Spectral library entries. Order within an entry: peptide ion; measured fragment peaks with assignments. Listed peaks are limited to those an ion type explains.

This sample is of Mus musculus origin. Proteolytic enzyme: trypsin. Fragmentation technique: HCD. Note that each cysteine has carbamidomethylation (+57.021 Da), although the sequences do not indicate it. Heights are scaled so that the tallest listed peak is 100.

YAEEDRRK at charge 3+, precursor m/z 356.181
> 102.0556,6 (Imm-E)
> 112.0873,2 (Imm-R-NH3)
> 129.1026,11 (y1-H2O+)
> 130.0866,7 (y1-NH3+)
> 136.0760,100 (Imm-Y)
> 147.1130,6 (y1+)
> 173.0924,7 (AE-CO internal)
> 201.0874,5 (AE internal)
> 207.1132,10 (a2+)
> 221.6482,4 (y3-NH3++)
> 230.1615,16 (y3++)
> 287.6749,7 (y4++)
> 352.1964,4 (y5++)
> 407.7122,4 (y6-H2O++)
> 408.2049,2 (y6-NH3++)
> 416.7177,8 (y6++)
> 443.2315,4 (y7-H2O++)
> 443.7231,6 (y7-NH3++)
> 452.2363,27 (y7++)
> 686.3601,3 (y5-NH3+)
Certainty: confident, 99%

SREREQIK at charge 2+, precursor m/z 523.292
> 101.0714,8 (Imm-Q)
> 129.1024,40 (y1-H2O+)
> 130.0864,33 (y1-NH3+)
> 147.1128,38 (y1+)
> 227.1139,26 (b2-NH3+)
> 244.1405,9 (b2+)
> 260.1969,12 (y2+)
> 265.1458,6 (b4++)
> 321.1535,8 (b5-NH3++)
> 329.6667,27 (b5++)
> 370.2447,5 (y3-H2O+)
> 371.2286,6 (y3-NH3+)
> 373.1826,10 (b3+)
> 385.1830,8 (b6-NH3++)
> 393.6960,30 (b6++)
> 450.2381,10 (b7++)
> 512.2577,9 (b4-NH3+)
> 514.2859,27 (precursor-H2O++)
> 514.7781,100 (precursor-NH3++)
> 529.2845,7 (b4+)
> 641.3000,28 (b5-NH3+)
> 658.3267,14 (b5+)
> 673.3994,8 (y5+)
> 769.3585,49 (b6-NH3+)
> 802.4421,11 (y6+)
> 882.4423,14 (b7-NH3+)
Certainty: confident, 99%

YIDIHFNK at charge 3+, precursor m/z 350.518
> 110.0716,23 (Imm-H)
> 120.0811,5 (Imm-F)
> 129.1024,13 (y1-H2O+)
> 130.0864,7 (y1-NH3+)
> 136.0757,100 (Imm-Y)
> 147.1128,6 (y1+)
> 201.1234,18 (ID-CO internal)
> 229.1183,5 (ID internal)
> 234.1236,2 (FN-CO internal)
> 244.1293,2 (y2-NH3+)
> 249.1597,10 (a2+)
> 251.1502,6 (IH internal)
> 257.1396,7 (HF-CO internal)
> 261.1558,7 (y2+)
> 262.1189,2 (FN internal)
> 273.1450,11 (y4++)
> 285.1345,11 (HF internal)
> 329.6873,4 (y5++)
> 366.1769,15 (DIH internal)
> 387.2001,2 (y6++)
> 398.2182,3 (IHF internal)
> 399.1776,2 (HFN internal)
> 408.2240,10 (y3+)
> 513.2452,3 (DIHF internal)
> 527.2720,2 (y4-H2O+)
> 545.2830,10 (y4+)
> 658.3674,2 (y5+)
> 773.3934,5 (y6+)
Certainty: confident, 99%

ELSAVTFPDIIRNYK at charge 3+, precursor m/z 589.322
> 102.0554,13 (a1+)
> 120.0811,53 (Imm-F)
> 129.1025,14 (y1-H2O+)
> 130.0865,9 (y1-NH3+)
> 131.0817,20 (SA-CO internal)
> 136.0759,28 (Imm-Y)
> 141.0660,9 (SA-H2O internal)
> 143.1180,12 (AV-CO internal)
> 147.1129,14 (y1+)
> 159.0766,27 (SA internal)
> 171.1131,9 (AV internal)
> 173.1288,10 (LS-CO internal)
> 183.1131,15 (LS-H2O internal)
> 201.1236,20 (LS internal)
> 213.0872,24 (PD internal)
> 215.1393,100 (a2+)
> 221.1286,70 (TF-CO internal)
> 225.1236,21 (b2-H2O+)
> 243.1342,11 (b2+)
> 249.1236,10 (TF internal)
> 258.1450,11 (SAV internal)
> 312.1555,34 (b3-H2O+)
> 326.1708,10 (PDI internal)
> 383.1924,12 (b4-H2O+)
> 509.7881,68 (y8++)
> 583.3227,13 (y9++)
> 693.4046,14 (y5+)
> 806.4890,35 (y6+)
> 921.5156,22 (y7+)
> 1018.5687,75 (y8+)
Certainty: confident, 99%

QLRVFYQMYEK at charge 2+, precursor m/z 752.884
> 101.0714,9 (a1+)
> 104.0533,14 (Imm-M)
> 120.0811,8 (Imm-F)
> 129.1024,40 (y1-H2O+)
> 130.0864,36 (y1-NH3+)
> 136.0758,100 (Imm-Y)
> 147.1128,39 (y1+)
> 258.1452,27 (y2-H2O+)
> 260.1063,25 (QM internal)
> 267.1160,7 (MY-CO internal)
> 276.1558,18 (y2+)
> 292.1295,3 (YQ internal)
> 293.1133,7 (YE internal)
> 295.1108,3 (MY internal)
> 398.2526,4 (b3+)
> 439.2198,14 (y3+)
> 459.2526,6 (b7-H2O++)
> 468.2589,7 (b7++)
> 570.2563,5 (y4+)
> 627.3614,8 (b5-NH3+)
> 644.3864,7 (b5+)
> 779.4561,9 (a6+)
> 790.4235,3 (b6-NH3+)
> 807.4495,21 (b6+)
> 907.5143,10 (a7+)
> 935.5110,36 (b7+)
> 1038.5549,30 (a8+)
> 1066.5491,25 (b8+)
> 1201.6240,12 (a9+)
> 1229.6107,6 (b9+)
> 1330.6555,8 (a10+)
> 1358.6615,5 (b10+)
Certainty: confident, 99%